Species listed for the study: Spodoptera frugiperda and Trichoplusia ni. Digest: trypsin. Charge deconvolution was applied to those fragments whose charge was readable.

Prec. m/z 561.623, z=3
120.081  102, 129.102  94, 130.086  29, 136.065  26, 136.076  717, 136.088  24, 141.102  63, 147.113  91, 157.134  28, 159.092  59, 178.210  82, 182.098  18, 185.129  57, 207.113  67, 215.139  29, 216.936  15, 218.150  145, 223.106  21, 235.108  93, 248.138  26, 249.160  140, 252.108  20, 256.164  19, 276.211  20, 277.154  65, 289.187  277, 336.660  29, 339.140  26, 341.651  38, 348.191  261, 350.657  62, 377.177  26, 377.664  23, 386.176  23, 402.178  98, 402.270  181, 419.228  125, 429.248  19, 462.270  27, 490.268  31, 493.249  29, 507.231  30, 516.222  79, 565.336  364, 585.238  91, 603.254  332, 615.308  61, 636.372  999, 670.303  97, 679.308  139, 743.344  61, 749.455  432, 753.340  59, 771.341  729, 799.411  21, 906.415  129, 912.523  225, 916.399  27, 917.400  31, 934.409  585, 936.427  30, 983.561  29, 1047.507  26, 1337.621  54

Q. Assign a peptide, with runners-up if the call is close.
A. TYHNSPAYLAYIAAK 0.99

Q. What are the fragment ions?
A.
129.102	y1-H2O
130.086	y1-NH3
136.076	imm(Y)
147.113	y1
157.134	internal-LA-CO
185.129	internal-LA
207.113	internal-AY-CO
218.150	y2
235.108	internal-AY
249.160	internal-YL-CO
252.108	internal-HN
256.164	internal-IAA
277.154	internal-YL
289.187	y3
339.140	internal-HNS
341.651	b6-H2O^2+
348.191	internal-AYL
350.657	b6^2+
377.664	b7-NH3^2+
386.176	b7^2+
402.178	b3
402.270	y4
419.228	internal-AYLA
516.222	b4
565.336	y5
585.238	b5-H2O
603.254	b5
636.372	y6
749.455	y7
753.340	b7-H2O
771.341	b7
906.415	a8
912.523	y8
916.399	b8-H2O
917.400	b8-H2O 13C
934.409	b8
983.561	y9

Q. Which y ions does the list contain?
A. y1, y2, y3, y4, y5, y6, y7, y8 and y9.

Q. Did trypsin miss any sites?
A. No site was missed.

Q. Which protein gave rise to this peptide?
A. SWI/SNF-related matrix-associated actin-dependent regulator of chromatin subfamily E member 1-like isoform X1 (LOC113500358, A0A7E5W8B8, Trichoplusia ni), residues 208 to 222.